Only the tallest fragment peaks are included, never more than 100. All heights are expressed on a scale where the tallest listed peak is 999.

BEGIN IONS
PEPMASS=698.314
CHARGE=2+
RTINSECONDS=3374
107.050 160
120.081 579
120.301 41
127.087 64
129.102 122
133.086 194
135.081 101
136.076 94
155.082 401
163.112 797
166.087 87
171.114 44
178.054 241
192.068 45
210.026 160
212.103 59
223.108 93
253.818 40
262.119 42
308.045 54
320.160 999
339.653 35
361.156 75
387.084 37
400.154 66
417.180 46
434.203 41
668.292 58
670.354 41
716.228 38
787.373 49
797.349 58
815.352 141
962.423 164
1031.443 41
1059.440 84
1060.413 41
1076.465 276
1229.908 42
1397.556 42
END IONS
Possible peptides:
- KSN(+0.98)YSSFFNPGF, more likely than not
Peak labels: Imm-F (120.08); internal-PG-CO (127.09); Imm-Y (136.08); internal-PG (155.08); y1 (166.09); internal-NP (212.10); y2 (223.11); internal-FN (262.12); y3 (320.16); y4-NH3 (417.18); y4 (434.20); b6 (668.29); b7-H2O (797.35); b7 (815.35); b8 (962.42); b9-NH3 (1059.44); b9 (1076.47)

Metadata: Digestion was done with trypsin. Acquisition details: instrument Q Exactive, fragmentation HCD.